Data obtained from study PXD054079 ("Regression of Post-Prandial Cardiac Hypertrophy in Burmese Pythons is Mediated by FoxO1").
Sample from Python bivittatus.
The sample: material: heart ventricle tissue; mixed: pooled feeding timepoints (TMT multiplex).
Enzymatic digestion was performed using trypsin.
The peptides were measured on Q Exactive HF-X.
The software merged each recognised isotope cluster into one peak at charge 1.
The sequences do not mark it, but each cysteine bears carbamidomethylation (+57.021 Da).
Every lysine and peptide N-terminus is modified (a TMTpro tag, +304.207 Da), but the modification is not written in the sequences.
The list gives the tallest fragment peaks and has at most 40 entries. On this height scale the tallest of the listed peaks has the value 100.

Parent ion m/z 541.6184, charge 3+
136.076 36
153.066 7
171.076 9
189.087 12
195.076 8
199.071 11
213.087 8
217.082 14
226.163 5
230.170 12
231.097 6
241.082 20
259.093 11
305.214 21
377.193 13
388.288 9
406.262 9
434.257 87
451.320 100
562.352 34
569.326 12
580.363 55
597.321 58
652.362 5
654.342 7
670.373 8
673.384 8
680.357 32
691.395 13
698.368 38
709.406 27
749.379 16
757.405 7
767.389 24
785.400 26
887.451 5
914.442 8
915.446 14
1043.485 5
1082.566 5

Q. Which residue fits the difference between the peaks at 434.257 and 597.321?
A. The step is 163.064; tyrosine (Y) has residue mass 163.063 and matches it.

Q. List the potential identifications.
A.
1. EYTSEEEK	almost certain, 99%

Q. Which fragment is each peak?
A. y1 (451.320), y1^2 (226.163), y2 (580.363), y3 (709.406), b1 (434.257), b2 (597.321), b3 (698.368), b4 (785.400), b5 (914.442), b6 (1043.485), y2-18 (562.352), y3-18 (691.395), b3-18 (680.357), b4-18 (767.389), a1 (406.262), a2 (569.326), a3 (670.373), a4 (757.405), internal-TS-18 (171.076), internal-TS (189.087), internal-SE-18 (199.071), internal-SE (217.082), internal-EE-28 (231.097), internal-EE-18 (241.082), internal-EE (259.093), imm(Y) (136.076), tag ion (305.214)

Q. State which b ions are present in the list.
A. b1, b2, b3, b4, b5 and b6.

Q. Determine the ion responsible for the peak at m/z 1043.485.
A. That peak, m/z 1043.485, is b6: the first 6 residues (EYTSEE), charge 1+.